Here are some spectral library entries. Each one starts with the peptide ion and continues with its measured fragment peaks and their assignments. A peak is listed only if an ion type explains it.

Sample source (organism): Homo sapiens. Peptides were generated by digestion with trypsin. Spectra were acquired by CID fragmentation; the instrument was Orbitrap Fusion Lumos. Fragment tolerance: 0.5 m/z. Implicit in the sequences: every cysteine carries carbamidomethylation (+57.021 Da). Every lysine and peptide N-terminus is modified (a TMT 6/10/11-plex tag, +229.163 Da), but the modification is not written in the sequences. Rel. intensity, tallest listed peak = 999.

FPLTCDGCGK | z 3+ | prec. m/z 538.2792
297.1 139 y3^2+
325.6 95 y4^2+
376.3 206 y1
383.2 102 y5^2+
415.6 112 b5-H2O^2+
424.9 31 b5^2+
433.3 999 y2
434.2 71 y2 isotope
454.2 139 y6-H2O^2+
463.2 126 y6^2+
482.3 90 b6^2+
502.0 374 b7-H2O^2+
510.6 470 b7^2+
513.8 67 y7^2+
532.3 168 prec-H2O^3+
581.7 149 b8-H2O^2+
587.3 198 b3
588.4 44 b3 isotope
590.9 377 b8^2+
593.3 142 y3
594.2 34 y3 isotope
619.2 121 b9^2+ or y9^2+
650.4 68 y4
688.4 279 b4
689.4 39 b4 isotope
765.3 74 y5
848.4 96 b5
963.5 76 b6
1020.5 79 b7
Match confidence: 99%

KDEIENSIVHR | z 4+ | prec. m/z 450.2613
175.0 49 y1
312.2 168 y2
411.3 789 y3
416.5 161 b3^2+
418.8 193 y7-H2O^2+
473.0 277 b4^2+
524.3 113 y4
537.3 207 b5^2+
594.6 401 b6^2+
611.4 35 y5
638.2 999 b7^2+
694.7 177 b8^2+
Match confidence: 99%

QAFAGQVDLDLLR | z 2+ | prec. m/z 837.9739
330.3 73 a1
358.3 230 b1
359.3 32 b1 isotope
401.3 507 a2 or y3
429.3 239 b2
516.3 40 y4
548.4 75 a3
576.3 323 b3
619.4 25 a4
629.4 902 y5
647.4 290 b4
704.4 91 b5
727.5 26 y6-NH3
744.4 89 y6
829.3 211 prec-H2O^2+
832.5 38 b6
843.5 32 y7
931.6 171 b7
971.6 31 y8
1028.6 292 y9
1046.6 999 b8
1047.6 36 b8 isotope
1099.6 340 y10
1100.7 34 y10 isotope
1159.6 85 b9
1246.7 326 y11
1247.6 35 y11 isotope
1257.7 29 b10-NH3
1274.7 668 b10
1300.7 35 y12-NH3
1317.7 422 y12
1318.7 39 y12 isotope
1387.7 116 b11
1500.8 156 b12
Match confidence: 99%